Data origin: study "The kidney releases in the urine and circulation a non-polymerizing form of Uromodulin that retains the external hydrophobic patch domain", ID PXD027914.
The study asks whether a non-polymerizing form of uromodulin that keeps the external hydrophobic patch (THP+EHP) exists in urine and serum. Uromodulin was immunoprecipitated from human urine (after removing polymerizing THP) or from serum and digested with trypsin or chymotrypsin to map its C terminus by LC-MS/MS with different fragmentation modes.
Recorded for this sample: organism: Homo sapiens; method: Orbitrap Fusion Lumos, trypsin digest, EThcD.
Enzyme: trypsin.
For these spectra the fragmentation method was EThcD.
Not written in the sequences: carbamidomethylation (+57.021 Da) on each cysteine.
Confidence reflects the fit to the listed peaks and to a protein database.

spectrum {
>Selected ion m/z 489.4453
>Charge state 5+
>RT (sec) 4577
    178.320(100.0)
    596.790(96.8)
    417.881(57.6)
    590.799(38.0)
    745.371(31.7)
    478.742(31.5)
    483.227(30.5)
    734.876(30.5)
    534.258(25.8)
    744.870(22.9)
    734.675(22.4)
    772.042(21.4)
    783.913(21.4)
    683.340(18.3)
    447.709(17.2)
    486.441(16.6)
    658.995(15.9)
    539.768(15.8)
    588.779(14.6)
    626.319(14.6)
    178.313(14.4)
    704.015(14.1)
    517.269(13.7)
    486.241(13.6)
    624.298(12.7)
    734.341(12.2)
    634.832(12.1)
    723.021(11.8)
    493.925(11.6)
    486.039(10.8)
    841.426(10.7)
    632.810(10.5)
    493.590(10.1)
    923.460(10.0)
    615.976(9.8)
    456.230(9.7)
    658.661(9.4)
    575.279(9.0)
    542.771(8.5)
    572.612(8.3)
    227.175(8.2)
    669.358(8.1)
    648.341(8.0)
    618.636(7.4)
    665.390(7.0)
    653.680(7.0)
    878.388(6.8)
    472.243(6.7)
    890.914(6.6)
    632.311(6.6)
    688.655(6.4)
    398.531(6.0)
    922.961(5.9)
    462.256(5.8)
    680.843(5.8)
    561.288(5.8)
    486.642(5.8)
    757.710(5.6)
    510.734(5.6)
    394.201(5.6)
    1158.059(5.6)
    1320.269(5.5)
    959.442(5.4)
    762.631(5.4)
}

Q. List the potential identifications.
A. LLHFHM[Oxidation]GSQIANLADYQHGFK (very high, 99%)

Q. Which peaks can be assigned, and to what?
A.
- 227.175: b2
- 394.201: b10³⁺
- 417.881: b11³⁺
- 447.709: y7²⁺
- 472.243: z4
- 478.742: c8²⁺
- 483.227: y8²⁺
- 486.039: parent-NH3⁵⁺
- 486.241: parent-NH3⁵⁺+i
- 486.441: parent-NH3⁵⁺+2i
- 486.642: parent-NH3⁵⁺+3i
- 493.590: b13³⁺
- 493.925: b13³⁺+i
- 517.269: b14³⁺
- 534.258: b9²⁺
- 539.768: y9²⁺
- 542.771: c9²⁺
- 561.288: c15³⁺
- 588.779: z10²⁺
- 590.799: b10²⁺
- 596.790: y10²⁺
- 624.298: z11²⁺
- 626.319: b11²⁺
- 632.311: y11²⁺
- 634.832: c11²⁺
- 665.390: c5
- 680.843: z12²⁺
- 683.340: b12²⁺
- 688.655: z18³⁺
- 704.015: c18³⁺
- 723.021: c19³⁺
- 734.341: z19³⁺
- 734.675: z19³⁺+i
- 744.870: z13²⁺
- 745.371: z13²⁺+i
- 772.042: c20³⁺
- 783.913: c14²⁺
- 841.426: c15²⁺
- 878.388: z7
- 922.961: c16²⁺
- 923.460: c16²⁺+i

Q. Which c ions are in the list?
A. c5, c8, c9, c11, c14, c15, c16, c18, c19 and c20.